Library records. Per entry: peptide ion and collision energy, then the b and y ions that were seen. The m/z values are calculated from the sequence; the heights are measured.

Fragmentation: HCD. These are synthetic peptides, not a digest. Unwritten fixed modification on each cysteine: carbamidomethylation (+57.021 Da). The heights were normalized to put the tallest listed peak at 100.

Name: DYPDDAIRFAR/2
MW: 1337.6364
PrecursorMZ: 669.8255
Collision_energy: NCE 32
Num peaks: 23
175.119 8 y1
246.156 1 y2
279.098 2 b2
331.708 1 y5(2+)
367.227 29 y6(2+)
376.150 1 b3
393.224 3 y3
424.741 28 y7(2+)
482.254 2 y8(2+)
491.177 1 b4
530.780 25 y9(2+)
549.326 1 y4
606.204 1 b5
612.312 100 y10(2+)
662.410 1 y5
677.241 1 b6
733.447 1 y6
790.325 1 b7
848.474 1 y7
963.501 1 y8
1060.553 2 y9
1093.495 1 b9
1164.532 1 b10

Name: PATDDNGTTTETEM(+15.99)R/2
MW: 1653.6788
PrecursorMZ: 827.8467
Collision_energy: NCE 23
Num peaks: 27
169.097 28 b2
175.119 17 y1
270.145 26 b3
322.154 31 y2
385.172 56 b4
451.197 17 y3
500.199 100 b5
552.245 61 y4
614.242 18 b6
671.263 4 b7
681.287 29 y5
743.802 75 y13(2+)
772.311 18 b8
779.320 6 y14(2+)
782.335 53 y6
873.358 6 b9
883.383 63 y7
974.406 8 b10
984.430 34 y8
1041.452 59 y9
1103.449 29 b11
1155.495 81 y10
1270.522 41 y11
1333.539 15 b13
1385.549 19 y12
1480.574 6 b14
1486.596 23 y13

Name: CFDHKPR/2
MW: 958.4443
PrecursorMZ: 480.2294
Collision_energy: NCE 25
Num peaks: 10
175.119 67 y1
269.166 26 y4(2+)
272.172 100 y2
400.214 21 y6(2+)
400.267 25 y3
423.133 77 b3
537.326 75 y4
560.192 23 b4
652.353 91 y5
688.287 33 b5

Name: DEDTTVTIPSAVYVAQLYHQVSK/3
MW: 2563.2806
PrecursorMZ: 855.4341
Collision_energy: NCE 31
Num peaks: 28
147.113 5 y1
234.145 9 y2
245.077 26 b2
333.213 3 y3
360.104 23 b3
461.151 15 b4
461.272 6 y4
537.291 3 y9(2+)
562.199 4 b5
598.331 9 y5
661.268 2 b6
668.356 3 y11(2+)
717.891 2 y12(2+)
753.409 5 y13(2+)
761.394 10 y6
845.452 100 y15(2+)
874.478 7 y7
901.994 12 y16(2+)
952.517 14 y17(2+)
1002.052 8 y18(2+)
1002.537 14 y8
1052.575 7 y19(2+)
1073.574 22 y9
1172.642 11 y10
1335.706 18 y11
1434.774 6 y12
1592.843 2 y14
1689.896 14 y15

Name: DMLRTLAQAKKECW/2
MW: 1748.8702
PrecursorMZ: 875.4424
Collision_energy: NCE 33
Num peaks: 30
205.097 22 y1
247.075 11 b2
360.159 3 b3
365.128 53 y2
401.218 3 b7(2+)
465.247 3 b8(2+)
494.170 6 y3
516.260 13 b4
564.813 2 b10(2+)
617.308 11 b5
622.265 59 y4
628.861 40 b11(2+)
693.382 100 b12(2+)
695.867 3 y11(2+)
730.392 21 b6
750.360 20 y5
752.409 5 y12(2+)
773.397 74 b13(2+)
801.429 27 b7
817.929 30 y13(2+)
821.397 12 y6
929.487 47 b8
949.456 3 y7
1000.524 52 b9
1020.493 6 y8
1128.619 59 b10
1133.577 2 y9
1234.625 2 y10
1256.714 20 b11
1385.757 9 b12